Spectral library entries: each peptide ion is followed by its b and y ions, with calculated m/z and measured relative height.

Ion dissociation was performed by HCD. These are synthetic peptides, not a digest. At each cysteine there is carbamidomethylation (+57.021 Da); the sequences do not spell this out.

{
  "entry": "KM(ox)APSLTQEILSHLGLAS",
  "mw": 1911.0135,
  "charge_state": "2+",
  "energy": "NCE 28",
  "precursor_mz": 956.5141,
  "peakList": {"177.087": [1.0, "y2"],"276.138": [14.0, "b2"],"347.175": [23.0, "b3"],"460.277": [9.0, "y5"],"531.260": [3.0, "b5"],"558.292": [2.0, "b10^2+"],"597.336": [16.0, "y6"],"644.344": [7.0, "b6"],"684.367": [22.0, "y7"],"726.879": [22.0, "b13^2+"],"745.391": [4.0, "b7"],"783.430": [62.0, "y15^2+"],"797.452": [13.0, "y8"],"811.932": [38.0, "b15^2+"],"818.949": [9.0, "y16^2+"],"868.474": [81.0, "b16^2+"],"873.450": [5.0, "b8"],"892.467": [10.0, "y17^2+"],"903.993": [100.0, "b17^2+"],"910.536": [6.0, "y9"],"1002.492": [5.0, "b9"],"1039.578": [4.0, "y10"],"1115.577": [8.0, "b10"],"1167.637": [5.0, "y11"],"1228.661": [8.0, "b11"],"1268.684": [7.0, "y12"],"1315.693": [5.0, "b12"],"1381.769": [1.0, "y13"],"1565.836": [2.0, "b14"]}
}

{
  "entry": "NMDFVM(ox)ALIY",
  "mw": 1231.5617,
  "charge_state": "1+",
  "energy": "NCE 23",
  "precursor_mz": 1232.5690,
  "peakList": {"361.118": [1.0, "b3"],"508.186": [3.0, "b4"],"607.254": [7.0, "b5"],"626.322": [9.0, "y5"],"725.390": [3.0, "y6"],"754.290": [12.0, "b6"],"825.327": [27.0, "b7"],"938.411": [91.0, "b8"],"987.486": [12.0, "y8"],"1051.495": [100.0, "b9"]}
}

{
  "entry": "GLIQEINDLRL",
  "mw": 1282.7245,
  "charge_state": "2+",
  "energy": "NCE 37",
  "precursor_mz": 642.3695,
  "peakList": {"171.113": [18.0, "b2"],"284.197": [10.0, "b3"],"288.203": [34.0, "y2"],"401.287": [100.0, "y3"],"412.255": [1.0, "b4"],"516.314": [11.0, "y4"],"541.298": [2.0, "b5"],"630.357": [42.0, "y5"],"743.441": [43.0, "y6"],"872.484": [57.0, "y7"],"1000.542": [49.0, "y8"],"1113.626": [9.0, "y9"]}
}

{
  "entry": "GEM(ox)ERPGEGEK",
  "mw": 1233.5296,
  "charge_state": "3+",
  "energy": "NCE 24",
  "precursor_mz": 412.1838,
  "peakList": {"147.113": [4.0, "y1"],"187.071": [18.0, "b2"],"308.650": [5.0, "y6^2+"],"310.129": [3.0, "b5^2+"],"333.177": [2.0, "y3"],"386.701": [7.0, "y7^2+"],"387.166": [4.0, "b7^2+"],"451.222": [25.0, "y8^2+"],"519.241": [2.0, "y5"],"524.740": [100.0, "y9^2+"],"616.294": [8.0, "y6"],"902.367": [4.0, "b8"]}
}

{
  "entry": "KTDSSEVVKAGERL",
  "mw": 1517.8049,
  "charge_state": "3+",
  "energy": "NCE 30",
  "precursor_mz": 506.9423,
  "peakList": {"288.203": [2.5, "y2"],"337.203": [20.0, "y6^2+"],"345.177": [2.5, "b3"],"386.737": [7.5, "y7^2+"],"436.272": [7.5, "y8^2+"],"474.267": [25.0, "y4"],"500.793": [2.5, "y9^2+"],"523.280": [5.0, "b10^2+"],"544.309": [5.0, "y10^2+"],"545.304": [60.0, "y5"],"587.825": [20.0, "y11^2+"],"645.338": [42.5, "y12^2+"],"648.284": [12.5, "b6"],"673.399": [35.0, "y6"],"695.862": [100.0, "y13^2+"],"747.352": [20.0, "b7"],"772.468": [15.0, "y7"],"846.420": [15.0, "b8"],"871.536": [5.0, "y8"]}
}

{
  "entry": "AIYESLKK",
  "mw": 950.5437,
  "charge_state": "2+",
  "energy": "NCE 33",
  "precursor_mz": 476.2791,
  "peakList": {"147.113": [15.0, "y1"],"185.128": [18.0, "b2"],"275.208": [14.0, "y2"],"348.192": [3.0, "b3"],"384.219": [11.0, "y6^2+"],"388.292": [3.0, "y3"],"440.761": [4.0, "y7^2+"],"475.324": [25.0, "y4"],"604.366": [21.0, "y5"],"767.430": [100.0, "y6"],"880.514": [4.0, "y7"]}
}

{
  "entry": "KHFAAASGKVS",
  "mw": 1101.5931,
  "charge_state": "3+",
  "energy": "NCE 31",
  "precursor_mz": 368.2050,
  "peakList": {"106.050": [39.1, "y1"],"205.118": [21.7, "y2"],"207.118": [17.4, "b3^2+"],"239.137": [13.0, "y5^2+"],"242.637": [60.9, "b4^2+"],"266.161": [82.6, "b2"],"278.156": [30.4, "b5^2+"],"333.213": [30.4, "y3"],"390.235": [73.9, "y4"],"413.230": [73.9, "b3"],"477.267": [100.0, "y5"],"484.267": [91.3, "b4"],"548.304": [39.1, "y6"],"555.304": [73.9, "b5"],"619.341": [13.0, "y7"],"626.341": [13.0, "b6"],"770.394": [4.3, "b8"]}
}

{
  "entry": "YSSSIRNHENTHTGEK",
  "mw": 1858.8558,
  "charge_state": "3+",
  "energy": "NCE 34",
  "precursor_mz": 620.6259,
  "peakList": {"147.113": [12.0, "y1"],"251.103": [16.0, "b2"],"276.155": [3.0, "y2"],"333.177": [16.0, "y3"],"434.225": [24.0, "y4"],"473.230": [6.0, "b8^2+"],"537.752": [10.0, "b9^2+"],"538.251": [6.0, "b5"],"571.283": [11.0, "y5"],"594.773": [4.0, "b10^2+"],"661.813": [5.0, "y11^2+"],"672.331": [6.0, "y6"],"718.355": [7.0, "y12^2+"],"761.871": [17.0, "y13^2+"],"786.374": [16.0, "y7"],"805.388": [77.0, "y14^2+"],"808.395": [5.0, "b7"],"848.904": [100.0, "y15^2+"],"857.382": [6.0, "b15^2+"],"915.417": [7.0, "y8"],"945.454": [4.0, "b8"]}
}